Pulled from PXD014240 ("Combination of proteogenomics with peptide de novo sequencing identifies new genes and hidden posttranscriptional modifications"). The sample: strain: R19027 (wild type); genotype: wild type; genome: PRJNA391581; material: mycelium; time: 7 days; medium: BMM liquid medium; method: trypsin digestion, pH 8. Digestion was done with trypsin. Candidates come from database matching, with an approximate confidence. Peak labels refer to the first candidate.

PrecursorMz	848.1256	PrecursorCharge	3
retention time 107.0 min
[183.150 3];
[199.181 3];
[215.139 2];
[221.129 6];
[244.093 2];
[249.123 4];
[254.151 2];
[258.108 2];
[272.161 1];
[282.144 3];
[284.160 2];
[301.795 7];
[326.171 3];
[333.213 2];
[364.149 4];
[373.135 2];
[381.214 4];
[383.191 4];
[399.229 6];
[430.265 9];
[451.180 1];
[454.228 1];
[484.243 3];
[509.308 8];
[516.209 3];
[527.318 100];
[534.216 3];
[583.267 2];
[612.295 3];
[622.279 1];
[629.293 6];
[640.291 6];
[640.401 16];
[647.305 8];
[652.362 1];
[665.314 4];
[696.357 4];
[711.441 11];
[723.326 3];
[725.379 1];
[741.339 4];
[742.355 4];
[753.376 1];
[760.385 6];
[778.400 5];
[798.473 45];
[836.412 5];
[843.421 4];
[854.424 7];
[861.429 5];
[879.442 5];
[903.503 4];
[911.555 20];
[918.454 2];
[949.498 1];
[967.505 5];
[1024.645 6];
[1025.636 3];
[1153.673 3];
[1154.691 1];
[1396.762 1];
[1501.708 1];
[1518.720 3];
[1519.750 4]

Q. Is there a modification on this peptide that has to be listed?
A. Modifications to report: none.

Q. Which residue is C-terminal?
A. Lysine, symbol K.

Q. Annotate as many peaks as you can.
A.
333.213 → y3 +SVK
430.265 → y4 +P
527.318 → y5 +P
640.401 → y6 +L
711.441 → y7 +A
798.473 → y8 +S
911.555 → y9 +I
1024.645 → y10 +L
1153.673 → y11 +E
1396.762 → y13 +DQ
249.123 → b2 +TF
364.149 → b3 +D
451.180 → b4 +S
665.314 → b6 +TL
778.400 → b7 +L
879.442 → b8 +T
1518.720 → b14
509.308 → y5-H2O
534.216 → b5-H2O
647.305 → b6-H2O
760.385 → b7-H2O
861.429 → b8-H2O
918.454 → b9-H2O
1501.708 → b14-NH3
221.129 → a2
215.139 → int TL
244.093 → int DQ
254.151 → int LTG-H2O
258.108 → int QE
272.161 → int LTG
282.144 → int PPS
284.160 → int PSV
326.171 → int PLD
373.135 → int DQE
381.214 → int PPSV
383.191 → int GPLD
454.228 → int PLDQ
583.267 → int PLDQE
696.357 → int PLDQEL

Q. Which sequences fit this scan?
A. TFDSTLLTGPLDQELISALPPSVK
Probability: 99%
Alternatives: none close